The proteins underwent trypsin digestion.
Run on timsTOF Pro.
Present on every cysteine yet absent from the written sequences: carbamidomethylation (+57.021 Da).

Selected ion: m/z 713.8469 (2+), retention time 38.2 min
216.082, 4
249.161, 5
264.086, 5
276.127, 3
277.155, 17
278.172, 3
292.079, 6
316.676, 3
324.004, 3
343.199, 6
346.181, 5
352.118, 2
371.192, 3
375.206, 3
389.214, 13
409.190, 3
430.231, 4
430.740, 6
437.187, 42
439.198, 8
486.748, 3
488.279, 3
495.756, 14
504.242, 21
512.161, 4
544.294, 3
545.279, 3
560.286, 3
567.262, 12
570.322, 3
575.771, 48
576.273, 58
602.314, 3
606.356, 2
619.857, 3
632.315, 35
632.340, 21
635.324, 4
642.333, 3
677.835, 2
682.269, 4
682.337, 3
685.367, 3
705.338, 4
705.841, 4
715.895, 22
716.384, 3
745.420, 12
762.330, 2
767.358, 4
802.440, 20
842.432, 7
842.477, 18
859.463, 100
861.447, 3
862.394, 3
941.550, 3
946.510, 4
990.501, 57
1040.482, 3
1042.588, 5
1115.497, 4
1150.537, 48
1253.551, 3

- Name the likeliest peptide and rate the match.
  YLCMGGLKDVDR
Confidence: 0.99

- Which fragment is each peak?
  389.21 -> y3 | 504.24 -> y4 | 632.34 -> y5 | 745.42 -> y6 | 802.44 -> y7 | 859.46 -> y8 | 430.23 -> y8(2+) | 990.50 -> y9 | 495.76 -> y9(2+) | 1150.54 -> y10 | 575.77 -> y10(2+) | 632.32 -> y11(2+) | 277.16 -> b2 | 437.19 -> b3 | 682.27 -> b6 | 842.43 -> y8-NH3 | 486.75 -> y9-H2O(2+) | 567.26 -> y10-NH3(2+) | 249.16 -> a2 | 409.19 -> a3 | 705.34 -> p-NH3(2+) | 264.09 -> internal-CM-CO | 292.08 -> internal-CM | 343.20 -> internal-KDV | 576.27 -> y10(2+) M+1 | 705.84 -> p-NH3(2+) M+1

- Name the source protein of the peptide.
  Succinate-semialdehyde dehydrogenase, mitochondrial (EDS130_LOCUS19427, A0A814NDU3, Adineta ricciae), residues 792 to 803; number of other genes with the same peptide: 1.

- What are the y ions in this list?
  y3, y4, y5, y6, y7, y8, y9, y10 and y11.